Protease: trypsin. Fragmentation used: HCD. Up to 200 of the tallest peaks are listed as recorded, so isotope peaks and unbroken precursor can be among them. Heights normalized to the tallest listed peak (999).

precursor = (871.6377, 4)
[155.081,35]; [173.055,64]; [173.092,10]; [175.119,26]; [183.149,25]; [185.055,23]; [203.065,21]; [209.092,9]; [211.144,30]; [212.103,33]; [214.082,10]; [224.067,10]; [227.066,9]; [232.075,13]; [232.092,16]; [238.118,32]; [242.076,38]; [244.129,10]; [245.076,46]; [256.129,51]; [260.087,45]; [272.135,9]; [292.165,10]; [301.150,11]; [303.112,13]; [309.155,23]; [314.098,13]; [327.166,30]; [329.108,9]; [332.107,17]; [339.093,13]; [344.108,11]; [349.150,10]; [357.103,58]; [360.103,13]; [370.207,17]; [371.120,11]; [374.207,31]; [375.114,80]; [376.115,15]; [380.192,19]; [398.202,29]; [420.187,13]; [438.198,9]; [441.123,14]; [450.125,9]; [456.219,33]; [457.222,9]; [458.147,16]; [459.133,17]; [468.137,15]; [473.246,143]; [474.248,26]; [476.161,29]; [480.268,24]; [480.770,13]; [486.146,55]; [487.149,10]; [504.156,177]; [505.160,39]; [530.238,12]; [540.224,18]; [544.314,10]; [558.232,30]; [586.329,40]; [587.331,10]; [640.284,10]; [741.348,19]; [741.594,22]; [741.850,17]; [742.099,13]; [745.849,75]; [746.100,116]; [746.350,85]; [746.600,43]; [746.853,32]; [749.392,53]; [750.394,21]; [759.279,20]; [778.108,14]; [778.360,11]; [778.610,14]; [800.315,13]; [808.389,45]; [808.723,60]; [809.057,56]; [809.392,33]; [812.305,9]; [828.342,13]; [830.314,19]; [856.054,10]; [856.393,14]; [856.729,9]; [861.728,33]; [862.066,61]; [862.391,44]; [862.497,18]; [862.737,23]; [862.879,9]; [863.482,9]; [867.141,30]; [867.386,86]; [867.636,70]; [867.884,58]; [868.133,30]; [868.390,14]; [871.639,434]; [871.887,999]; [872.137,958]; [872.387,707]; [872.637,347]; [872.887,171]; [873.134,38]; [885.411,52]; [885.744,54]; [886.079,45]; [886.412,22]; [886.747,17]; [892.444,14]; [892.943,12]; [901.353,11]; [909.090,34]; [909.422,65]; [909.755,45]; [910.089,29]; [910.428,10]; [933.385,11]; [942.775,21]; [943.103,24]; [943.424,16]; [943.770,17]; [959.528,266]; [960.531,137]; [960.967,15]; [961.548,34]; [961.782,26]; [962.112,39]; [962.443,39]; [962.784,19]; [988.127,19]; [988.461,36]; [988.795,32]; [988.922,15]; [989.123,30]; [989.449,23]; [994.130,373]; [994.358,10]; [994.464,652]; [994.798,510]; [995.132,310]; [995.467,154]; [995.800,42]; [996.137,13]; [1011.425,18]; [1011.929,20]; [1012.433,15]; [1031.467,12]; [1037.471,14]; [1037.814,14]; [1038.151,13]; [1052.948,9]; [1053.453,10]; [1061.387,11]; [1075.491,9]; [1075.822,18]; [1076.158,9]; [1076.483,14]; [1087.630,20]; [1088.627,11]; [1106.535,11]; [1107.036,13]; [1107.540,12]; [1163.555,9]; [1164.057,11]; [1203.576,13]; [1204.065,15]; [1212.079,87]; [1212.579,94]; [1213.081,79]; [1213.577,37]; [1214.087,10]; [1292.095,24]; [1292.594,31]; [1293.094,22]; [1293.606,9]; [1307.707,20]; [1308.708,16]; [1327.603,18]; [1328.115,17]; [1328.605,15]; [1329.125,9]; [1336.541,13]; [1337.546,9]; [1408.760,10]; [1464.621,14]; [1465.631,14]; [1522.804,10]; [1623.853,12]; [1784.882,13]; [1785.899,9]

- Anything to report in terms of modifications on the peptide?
  Yes, the peptide carries carbamidomethylation on C11 and carbamidomethylation on C18.

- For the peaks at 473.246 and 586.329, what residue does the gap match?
  Peak-to-peak difference 113.083; matches leucine or isoleucine (L/I), residue mass 113.084.

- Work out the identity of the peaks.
  175.119: y1
473.246: y4
586.329: y5
749.392: y6
959.528: y8
480.268: y8^2
1087.630: y9
544.314: y9^2
1307.707: y11
1408.760: y12
1522.804: y13
1623.853: y14
892.444: y15^2
960.967: y16^2
1106.535: y19^2
1163.555: y20^2
1212.079: y21^2
808.389: y21^3
1292.095: y22^2
861.728: y22^3
1327.603: y23^2
885.411: y23^3
909.090: y24^3
942.775: y25^3
961.782: y26^3
994.130: y27^3
1075.491: y29^3
173.055: b2
260.087: b3
375.114: b4
504.156: b5
759.279: b8
830.314: b9
901.353: b10
1061.387: b11
272.135: y2-NH3
456.219: y4-NH3
1203.576: y21-NH3^2
242.076: b3-H2O
357.103: b4-H2O
486.146: b5-H2O
812.305: b9-H2O
232.092: a3
476.161: a5
867.141: prec-H2O^4
867.386: prec-NH3^4
871.639: prec^4
155.081: int(PG)
173.092: int(TA)
183.149: int(PL-CO)
185.055: int(SD-H2O)
203.065: int(SD)
211.144: int(PL)
212.103: int(PN)
227.066: int(DE-H2O)
232.075: int(AC[+57.0215])
238.118: int(PGT-H2O)
244.129: int(TAA)
245.076: int(DE)
256.129: int(PGT)
292.165: int(YK)
301.150: int(GTAA)
303.112: int(AAC[+57.0215])
314.098: int(SDE-H2O)
327.166: int(PGTA)
332.107: int(SDE)
374.207: int(PLY)
398.202: int(PGTAA)
558.232: int(PGTAAC[+57.0215])
640.284: int(PNGSFH)
376.115: b4 iso1
457.222: y4-NH3 iso1
474.248: y4 iso1
480.770: y8^2 iso1
487.149: b5-H2O iso1
505.160: b5 iso1
587.331: y5 iso1
750.394: y6 iso1
808.723: y21^3 iso1
809.057: y21^3 iso2
809.392: y21^3 iso3
862.066: y22^3 iso1
867.636: prec-NH3^4 iso1
867.884: prec-NH3^4 iso2
868.133: prec-NH3^4 iso3
871.887: prec^4 iso1
872.137: prec^4 iso2
872.387: prec^4 iso3
885.744: y23^3 iso1
886.079: y23^3 iso2
886.412: y23^3 iso3
892.943: y15^2 iso1
909.422: y24^3 iso1
909.755: y24^3 iso2
910.089: y24^3 iso3
943.103: y25^3 iso1
960.531: y8 iso1
962.112: y26^3 iso1
962.443: y26^3 iso2
962.784: y26^3 iso3
994.464: y27^3 iso1
994.798: y27^3 iso2
995.132: y27^3 iso3
1075.822: y29^3 iso1
1076.158: y29^3 iso2
1076.483: y29^3 iso3
1088.627: y9 iso1
1107.036: y19^2 iso1
1107.540: y19^2 iso2
1164.057: y20^2 iso1
1212.579: y21^2 iso1
1213.081: y21^2 iso2
1213.577: y21^2 iso3
1292.594: y22^2 iso1
1293.094: y22^2 iso2
1293.606: y22^2 iso3
1308.708: y11 iso1
1328.115: y23^2 iso1
1328.605: y23^2 iso2

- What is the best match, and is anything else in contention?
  {"DGSDEPGTAAC[+57.0215]PNGSFHC[+57.0215]TNTGYKPLYIPSNR": 0.99}

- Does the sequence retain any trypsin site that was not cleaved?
  The peptide contains none.